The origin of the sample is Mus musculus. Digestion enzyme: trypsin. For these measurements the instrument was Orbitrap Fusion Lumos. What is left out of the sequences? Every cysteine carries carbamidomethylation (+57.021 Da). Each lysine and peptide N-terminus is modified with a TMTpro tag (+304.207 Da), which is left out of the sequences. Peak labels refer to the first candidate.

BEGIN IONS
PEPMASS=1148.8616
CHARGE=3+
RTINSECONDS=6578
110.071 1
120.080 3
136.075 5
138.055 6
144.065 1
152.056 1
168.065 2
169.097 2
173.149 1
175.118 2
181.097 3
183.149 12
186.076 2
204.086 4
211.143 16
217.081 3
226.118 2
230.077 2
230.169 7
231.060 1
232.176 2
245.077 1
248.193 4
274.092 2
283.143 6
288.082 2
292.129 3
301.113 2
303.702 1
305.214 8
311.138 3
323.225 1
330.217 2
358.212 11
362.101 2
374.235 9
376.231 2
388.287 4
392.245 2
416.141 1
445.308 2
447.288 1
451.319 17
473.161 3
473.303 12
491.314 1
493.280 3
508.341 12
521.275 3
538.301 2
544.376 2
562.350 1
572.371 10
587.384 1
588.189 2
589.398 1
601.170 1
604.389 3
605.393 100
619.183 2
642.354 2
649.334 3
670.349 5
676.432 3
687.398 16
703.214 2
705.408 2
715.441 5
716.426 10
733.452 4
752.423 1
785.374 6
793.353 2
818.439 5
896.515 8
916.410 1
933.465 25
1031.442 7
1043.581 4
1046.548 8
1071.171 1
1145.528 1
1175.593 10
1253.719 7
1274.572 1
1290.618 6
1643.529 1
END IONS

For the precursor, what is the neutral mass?
3443.563 Da, from (m/z − 1.00728) × 3.

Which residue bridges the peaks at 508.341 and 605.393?
Measured gap 97.052 versus residue mass 97.053: a match to proline (P).

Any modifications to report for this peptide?
Yes. Present: phosphorylation on S1.

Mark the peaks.
605.393: y3, 933.465: b6-H3PO4, 451.319: y1, 687.398: b4-H3PO4, 211.143: internal PL, 183.149: internal PL-CO, 508.341: y2, 473.303: b2-H3PO4, 358.212: internal PLF, 716.426: y4-NH3, 1175.593: b8-H3PO4, 572.371: b3-H3PO4, 1046.548: b7-H3PO4, 305.214: intact tag, 896.515: y5, 1031.442: b6, 1253.719: y8, 283.143: internal FY-CO, 1290.618: b9-H3PO4, 785.374: b4, 670.349: b3, 818.439: b5-H3PO4, 715.441: y4-H2O, 136.075: imm Y, 733.452: y4, 1043.581: y6, 120.080: imm F, 311.138: internal FY, 217.081: internal DT, 292.129: internal YQ, 521.275: internal PLFY, 649.334: internal PLFYQ, 642.354: a3, 230.077: internal DN, 226.118: internal QP, 362.101: internal DMD, 288.082: internal DDG, 169.097: internal AP, 301.113: internal DNA, 916.410: b5, 587.384: y3-H2O, 491.314: y2-NH3, 231.060: internal DD, 416.141: internal DDNA, 245.077: internal ED

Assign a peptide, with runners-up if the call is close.
S(+79.97)VVDMDLEDTDDGDDNAPLFYQPGK
Reliability: very strong
Competing matches: none

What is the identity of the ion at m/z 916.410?
The annotation at m/z 916.410 is b5, which stands for the first 5 residues (SVVDM), charge 1+.

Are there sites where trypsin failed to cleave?
None present.